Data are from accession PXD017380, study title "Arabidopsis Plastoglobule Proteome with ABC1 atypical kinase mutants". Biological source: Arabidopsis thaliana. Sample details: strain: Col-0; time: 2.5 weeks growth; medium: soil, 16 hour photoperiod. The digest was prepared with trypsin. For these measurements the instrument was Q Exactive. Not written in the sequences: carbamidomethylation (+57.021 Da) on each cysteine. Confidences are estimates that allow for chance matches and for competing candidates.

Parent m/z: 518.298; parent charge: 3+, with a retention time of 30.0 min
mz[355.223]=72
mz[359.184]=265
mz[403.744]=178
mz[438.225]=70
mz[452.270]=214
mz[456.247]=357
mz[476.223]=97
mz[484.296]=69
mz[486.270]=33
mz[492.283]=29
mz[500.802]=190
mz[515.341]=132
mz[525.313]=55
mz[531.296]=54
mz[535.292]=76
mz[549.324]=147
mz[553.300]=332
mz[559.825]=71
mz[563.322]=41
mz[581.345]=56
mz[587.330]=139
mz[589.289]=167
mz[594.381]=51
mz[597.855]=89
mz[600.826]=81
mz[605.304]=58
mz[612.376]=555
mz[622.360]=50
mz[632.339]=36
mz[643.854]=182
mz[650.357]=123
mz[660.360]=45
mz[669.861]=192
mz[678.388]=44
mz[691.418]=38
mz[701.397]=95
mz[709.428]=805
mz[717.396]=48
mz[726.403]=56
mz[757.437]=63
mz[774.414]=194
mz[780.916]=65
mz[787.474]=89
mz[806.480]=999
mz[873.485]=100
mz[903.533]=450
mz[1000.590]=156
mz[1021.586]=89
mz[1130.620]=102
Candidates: {"SSIAPPPPPPPPVTAK": "good"}
Elemental formula: C73H117N17O20 | Explained intensity: 64% | Bond coverage: 7 of 15 | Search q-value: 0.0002 | Observed mass: 1551.872 Da | Residues the ladder does not order: S1-A4, P11-K16
Identified fragments: y6 = 612.38; y7 = 709.43; y8 = 806.48; y8^2 = 403.74; y9 = 903.53; y9^2 = 452.27; y10 = 1000.59; y10^2 = 500.80; y11^2 = 549.32; y12^2 = 597.86; b5 = 456.25; b6 = 553.30; b7 = 650.36; y7-H2O = 691.42; y10-NH3^2 = 492.28; b6-H2O = 535.29; b7-H2O = 632.34; a7 = 622.36; PPPPP internal = 486.27; PPPVTA internal = 563.32